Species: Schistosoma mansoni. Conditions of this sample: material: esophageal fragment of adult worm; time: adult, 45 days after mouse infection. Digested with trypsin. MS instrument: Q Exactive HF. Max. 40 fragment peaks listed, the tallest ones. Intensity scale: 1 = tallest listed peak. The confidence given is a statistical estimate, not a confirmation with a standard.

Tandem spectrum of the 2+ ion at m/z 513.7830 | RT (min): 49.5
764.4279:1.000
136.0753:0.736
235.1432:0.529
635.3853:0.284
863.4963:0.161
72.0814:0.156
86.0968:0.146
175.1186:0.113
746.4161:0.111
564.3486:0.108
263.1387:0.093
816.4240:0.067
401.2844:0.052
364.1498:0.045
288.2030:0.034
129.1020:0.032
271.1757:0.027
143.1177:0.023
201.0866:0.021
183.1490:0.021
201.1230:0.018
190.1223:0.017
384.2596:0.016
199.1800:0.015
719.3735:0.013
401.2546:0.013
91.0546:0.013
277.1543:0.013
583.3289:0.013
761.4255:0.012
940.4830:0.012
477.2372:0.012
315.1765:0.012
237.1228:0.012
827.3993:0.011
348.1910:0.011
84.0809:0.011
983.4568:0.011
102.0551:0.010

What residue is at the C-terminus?
R = arginine.

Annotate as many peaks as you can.
- 175.1186: y1
- 288.2030: y2
- 401.2844: y3
- 564.3486: y4
- 635.3853: y5
- 764.4279: y6
- 863.4963: y7
- 263.1387: b2
- 271.1757: y2-NH3
- 384.2596: y3-NH3
- 746.4161: y6-H2O
- 235.1432: a2
- 201.0866: int(EA)
- 277.1543: int(YL)
- 348.1910: int(AYL)
- 364.1498: int(EAY)
- 72.0814: imm(V)
- 86.0968: imm(L/I)
- 102.0551: imm(E)
- 136.0753: imm(Y)

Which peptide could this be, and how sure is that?
1. YVEAYLLR | confident, 99%

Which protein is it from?
Arrestin_C domain-containing protein (A0A3Q0KKE8), residues 610 to 617 (not unique: other genes encoding it, 2).